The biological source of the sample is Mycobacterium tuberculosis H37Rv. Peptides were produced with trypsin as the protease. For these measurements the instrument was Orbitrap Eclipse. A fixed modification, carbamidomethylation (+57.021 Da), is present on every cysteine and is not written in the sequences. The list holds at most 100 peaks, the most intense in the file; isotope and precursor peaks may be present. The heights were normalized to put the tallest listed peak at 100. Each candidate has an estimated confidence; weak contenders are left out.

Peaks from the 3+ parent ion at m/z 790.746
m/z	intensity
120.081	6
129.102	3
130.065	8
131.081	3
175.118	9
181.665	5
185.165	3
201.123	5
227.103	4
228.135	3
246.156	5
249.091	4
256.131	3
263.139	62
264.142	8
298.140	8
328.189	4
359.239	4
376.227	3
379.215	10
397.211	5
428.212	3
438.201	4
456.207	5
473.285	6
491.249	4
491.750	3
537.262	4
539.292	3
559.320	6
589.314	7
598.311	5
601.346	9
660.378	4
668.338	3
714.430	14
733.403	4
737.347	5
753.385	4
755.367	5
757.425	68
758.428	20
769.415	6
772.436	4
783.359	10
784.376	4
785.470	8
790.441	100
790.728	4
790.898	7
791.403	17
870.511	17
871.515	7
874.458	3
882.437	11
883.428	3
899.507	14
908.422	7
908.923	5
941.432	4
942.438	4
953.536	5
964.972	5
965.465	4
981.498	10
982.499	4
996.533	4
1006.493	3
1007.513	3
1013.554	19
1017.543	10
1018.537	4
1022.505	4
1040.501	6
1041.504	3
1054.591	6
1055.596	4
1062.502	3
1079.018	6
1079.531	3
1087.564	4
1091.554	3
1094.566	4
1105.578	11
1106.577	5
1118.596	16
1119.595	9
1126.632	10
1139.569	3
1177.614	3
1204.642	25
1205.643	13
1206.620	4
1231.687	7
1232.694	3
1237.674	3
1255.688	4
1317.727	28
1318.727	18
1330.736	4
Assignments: a(2) 131.081 | y(1) 175.118 | a(3) 228.135 | b(3) 256.131 | int. APE 298.140 | int. EVV 328.189 | y(7)++ 379.215 | int. PEAV 397.211 | b(5)-H2O 438.201 | b(5) 456.207 | b(6)-H2O 537.262 | y(5) 559.320 | y(6) 660.378 | b(8)-H2O 737.347 | b(8) 755.367 | y(7) 757.425 | y(7) 13C 758.428 | precursor-CH4SO+++ 769.415 | y(8) 870.511 | y(8) 13C 871.515 | b(10) 941.432 | b(10) 13C 942.438 | y(9) 1017.543 | y(9) 13C 1018.537 | b(11)-H2O 1022.505 | b(11) 1040.501 | b(11) 13C 1041.504 | y(10)-CH4SO 1054.591 | y(10)-CH4SO 13C 1055.596 | y(10) 1118.596 | y(10) 13C 1119.595 | b(12) 1139.569 | y(11) 1231.687 | y(11) 13C 1232.694 | y(12) 1330.736
Peptide: SAPEAVAEADVVITM[Oxidation]LPTGEVVR
Conf.: very strong
Monoisotopic mass: 2369.2148 Da
Backbone bonds with an ion: 13 of 22
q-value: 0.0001
From protein: Probable 3-hydroxyisobutyrate dehydrogenase (mmsB, P9WNY5)
Position in protein: 50-72
Species: Mycobacterium tuberculosis
Neutral mass: 2369.216 Da
Order not fixed by the main ion series: S1-P3, E4-A5, V6-E8, A9-D10, G19-V22